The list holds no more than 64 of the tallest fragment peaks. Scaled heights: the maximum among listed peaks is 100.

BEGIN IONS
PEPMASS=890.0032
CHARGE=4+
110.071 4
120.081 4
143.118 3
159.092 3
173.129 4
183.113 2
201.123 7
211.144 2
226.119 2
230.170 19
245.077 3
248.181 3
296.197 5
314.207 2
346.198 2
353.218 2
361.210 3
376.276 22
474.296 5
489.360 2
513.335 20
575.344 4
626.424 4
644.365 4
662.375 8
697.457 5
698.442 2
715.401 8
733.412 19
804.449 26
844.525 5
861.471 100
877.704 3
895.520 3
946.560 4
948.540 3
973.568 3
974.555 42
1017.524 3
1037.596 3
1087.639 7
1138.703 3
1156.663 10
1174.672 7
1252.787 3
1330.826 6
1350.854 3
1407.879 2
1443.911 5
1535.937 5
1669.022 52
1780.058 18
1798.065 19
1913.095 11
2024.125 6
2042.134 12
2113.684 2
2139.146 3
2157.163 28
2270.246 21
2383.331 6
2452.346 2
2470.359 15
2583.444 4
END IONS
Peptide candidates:
1) [+229.1629]-MITSAAGIISLLDEDEPQLK[+229.1629]EFALHK[+229.1629] (99%)
Modifications: a TMT 6/10/11-plex tag on the N-terminus, a TMT 6/10/11-plex tag on K20 and a TMT 6/10/11-plex tag on K26 | Calculated monoisotopic mass: 3555.9831 Da | Bond coverage: 24 of 25 | Source protein: 26S proteasome non-ATPase regulatory subunit 1 (PSMD1, Q99460) | Location: 1-26 | Protein's organism: Homo sapiens | Neutral mass: 3555.984 Da | Stretches of unproven order: P17-Q18
Fragment annotation: {"b7": 861.471, "y10": 1669.022, "b8": 974.555, "y14": 2157.163, "b6": 804.449, "y1": 376.276, "y15": 2270.246, "y2": 513.335, "y11": 1798.065, "b5": 733.412, "intact tag": 230.170, "y11-18": 1780.058, "y17": 2470.359, "y13": 2042.134, "y12": 1913.095, "b10-18": 1156.663, "b5-18": 715.401, "b4": 662.375, "b10": 1174.672, "b9": 1087.639, "internal IS": 201.123, "y16": 2383.331, "y7": 1330.826, "y13-18": 2024.125, "y8": 1443.911, "y4": 697.457, "b2": 474.296, "y5": 844.525, "internal IIS-18": 296.197, "immonium H": 110.071, "a8": 946.560, "b4-18": 644.365, "b3": 575.344, "y3": 626.424, "internal IS-28": 173.129, "y18": 2583.444, "immonium F": 120.081, "y12-17^2": 948.540, "y6": 973.568, "y14-18": 2139.146, "b1": 361.210, "internal DE": 245.077, "internal IS-18": 183.113, "y17-18": 2452.346, "internal IIS": 314.207, "internal PQ": 226.119}

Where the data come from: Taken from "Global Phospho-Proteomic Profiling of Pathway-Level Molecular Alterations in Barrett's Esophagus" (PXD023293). The specimen is from Homo sapiens. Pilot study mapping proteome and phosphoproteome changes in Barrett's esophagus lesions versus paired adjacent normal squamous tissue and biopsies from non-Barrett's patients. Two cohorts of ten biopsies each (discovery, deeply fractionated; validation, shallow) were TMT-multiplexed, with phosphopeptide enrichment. Protein digestion was performed with trypsin. The mass spectrometer was Q Exactive HF-X. Peaks come from MaxQuant's processed lists, in which most multiply charged fragments are given as 1+.